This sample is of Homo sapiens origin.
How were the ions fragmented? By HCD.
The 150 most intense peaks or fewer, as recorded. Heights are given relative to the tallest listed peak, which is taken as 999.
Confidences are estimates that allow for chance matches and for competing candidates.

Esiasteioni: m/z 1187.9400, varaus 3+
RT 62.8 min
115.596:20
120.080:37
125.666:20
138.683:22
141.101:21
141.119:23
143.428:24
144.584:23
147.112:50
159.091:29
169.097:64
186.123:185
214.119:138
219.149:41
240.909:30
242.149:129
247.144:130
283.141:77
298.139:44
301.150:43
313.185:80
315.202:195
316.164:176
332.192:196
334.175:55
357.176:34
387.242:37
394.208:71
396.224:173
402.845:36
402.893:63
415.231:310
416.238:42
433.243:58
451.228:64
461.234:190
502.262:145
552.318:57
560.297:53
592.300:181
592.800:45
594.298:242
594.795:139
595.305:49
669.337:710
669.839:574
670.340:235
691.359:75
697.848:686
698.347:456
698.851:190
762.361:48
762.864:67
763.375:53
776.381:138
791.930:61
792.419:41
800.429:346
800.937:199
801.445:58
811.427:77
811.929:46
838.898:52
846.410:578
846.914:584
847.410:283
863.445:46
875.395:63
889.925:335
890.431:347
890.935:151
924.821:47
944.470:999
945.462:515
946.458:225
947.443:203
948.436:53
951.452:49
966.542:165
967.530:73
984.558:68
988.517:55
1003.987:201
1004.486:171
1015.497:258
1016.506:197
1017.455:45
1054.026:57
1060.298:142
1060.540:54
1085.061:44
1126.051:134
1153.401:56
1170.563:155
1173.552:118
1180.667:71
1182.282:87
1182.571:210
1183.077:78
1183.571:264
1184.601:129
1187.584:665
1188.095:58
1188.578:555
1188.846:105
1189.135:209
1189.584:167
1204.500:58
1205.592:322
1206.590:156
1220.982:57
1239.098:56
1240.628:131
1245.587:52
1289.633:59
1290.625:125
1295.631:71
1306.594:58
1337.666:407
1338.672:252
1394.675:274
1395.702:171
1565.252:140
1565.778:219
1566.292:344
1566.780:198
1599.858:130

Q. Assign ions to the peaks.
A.
imm. F 120.08
int. PA-28 141.10
y1 147.11
int. PA 169.10
int. NV-28 186.12
int. NV 214.12
a2 219.15
b2 247.14
int. PAE 298.14
b3-18 316.16
y3 332.19
b3 334.18
int. PGPAA 394.21
b4-18 415.23
b4-18 iso1 416.24
b4 433.24
y4 461.23
y5 560.30
y12^2 592.30
y12^2 iso1 592.80
y14^2 669.34
y14^2 iso1 669.84
y14^2 iso2 670.34
y15^2 697.85
y15^2 iso1 698.35
y15^2 iso2 698.85
y16^2 762.36
y16^2 iso1 762.86
y7 776.38
b8 800.43
y18^2 846.41
y18^2 iso1 846.91
y18^2 iso2 847.41
y19^2 889.93
y19^2 iso1 890.43
y19^2 iso2 890.94
y9 944.47
y20^2 947.44
b10-18 966.54
b10-17 967.53
b10 984.56
y21^2 1003.99
y21^2 iso1 1004.49
y10 1015.50
y10 iso1 1016.51
y25-18^2 1173.55
b12-18 1180.67
y25^2 1182.57
y25^2 iso1 1183.08
y26^2 1239.10
y13 1240.63
y27^2 1289.63
y14 1337.67
y14 iso1 1338.67
y15 1394.68

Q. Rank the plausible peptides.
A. FVSVPGNVLATLNGSVLDSPAEGPGPAAPASEVEGQK (99%)

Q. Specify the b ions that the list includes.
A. b2, b3, b4, b8 and b10.

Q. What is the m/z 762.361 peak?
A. That peak, m/z 762.361, is y16^2: the last 16 residues (EGPGPAAPASEVEGQK), charge 2+.

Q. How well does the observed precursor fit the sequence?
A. Since the calculated m/z is 1187.9406, the error works out to -0.5 ppm.

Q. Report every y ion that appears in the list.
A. y1, y3, y4, y5, y7, y9, y10, y12, y13, y14, y15, y16, y18, y19, y20, y21, y25, y26 and y27.